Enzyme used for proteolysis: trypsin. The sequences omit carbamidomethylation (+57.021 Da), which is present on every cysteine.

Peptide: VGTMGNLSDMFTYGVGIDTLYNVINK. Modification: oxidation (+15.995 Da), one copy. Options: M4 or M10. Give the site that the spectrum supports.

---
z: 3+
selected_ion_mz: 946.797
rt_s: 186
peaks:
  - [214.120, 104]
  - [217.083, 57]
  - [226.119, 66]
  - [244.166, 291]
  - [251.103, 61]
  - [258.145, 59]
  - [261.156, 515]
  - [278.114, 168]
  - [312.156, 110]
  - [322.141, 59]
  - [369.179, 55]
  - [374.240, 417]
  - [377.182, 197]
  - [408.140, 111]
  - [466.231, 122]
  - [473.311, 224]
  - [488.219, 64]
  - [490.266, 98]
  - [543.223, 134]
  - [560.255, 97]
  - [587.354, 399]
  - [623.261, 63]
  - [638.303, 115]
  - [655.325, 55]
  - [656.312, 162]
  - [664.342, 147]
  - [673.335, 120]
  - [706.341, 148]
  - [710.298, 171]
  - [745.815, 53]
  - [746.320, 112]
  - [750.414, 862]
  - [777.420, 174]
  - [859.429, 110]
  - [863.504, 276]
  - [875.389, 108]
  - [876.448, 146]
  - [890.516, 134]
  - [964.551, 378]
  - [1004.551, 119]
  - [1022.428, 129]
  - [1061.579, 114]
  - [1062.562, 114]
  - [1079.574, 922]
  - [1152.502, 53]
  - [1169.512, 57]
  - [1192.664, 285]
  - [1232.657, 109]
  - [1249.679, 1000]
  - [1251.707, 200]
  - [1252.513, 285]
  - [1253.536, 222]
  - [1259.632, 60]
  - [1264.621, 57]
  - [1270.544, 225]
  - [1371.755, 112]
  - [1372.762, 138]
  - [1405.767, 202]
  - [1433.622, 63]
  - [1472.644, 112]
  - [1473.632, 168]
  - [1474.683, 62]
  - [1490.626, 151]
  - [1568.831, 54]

The position is M10, as in VGTMGNLSDM[Oxidation]FTYGVGIDTLYNVINK. Judged by b6 at 560.255, b7 at 673.335 and b9 at 875.389, the fit is to M10 and not to M4.

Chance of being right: 99%
Marked peaks:
* 1249.679 = y11
* 1079.574 = y9
* 750.414 = y6
* 261.156 = y2
* 374.240 = y3
* 587.354 = y5
* 964.551 = y8
* 1252.513 = b12-H2O
* 1192.664 = y10
* 863.504 = y7
* 1270.544 = b12
* 473.311 = y4
* 1253.536 = b12-NH3
* 1405.767 = y13
* 377.182 = int(YNV)
* 278.114 = int(YN)
* 1473.632 = b14-NH3
* 656.312 = b7-NH3
* 1490.626 = b14
* 543.223 = b6-NH3
* 1022.428 = b10
* 673.335 = b7
* 1062.562 = y9-NH3
* 1061.579 = y9-H2O
* 1472.644 = b14-H2O
* 1232.657 = y11-NH3
* 875.389 = b9
* 214.120 = int(NV)
* 490.266 = int(LYNV)
* 560.255 = b6
* 1433.622 = b13
* 322.141 = int(TYG)
* 258.145 = b3
* 217.083 = int(DT)
* 1169.512 = b11
* 655.325 = b7-H2O
* 1568.831 = y14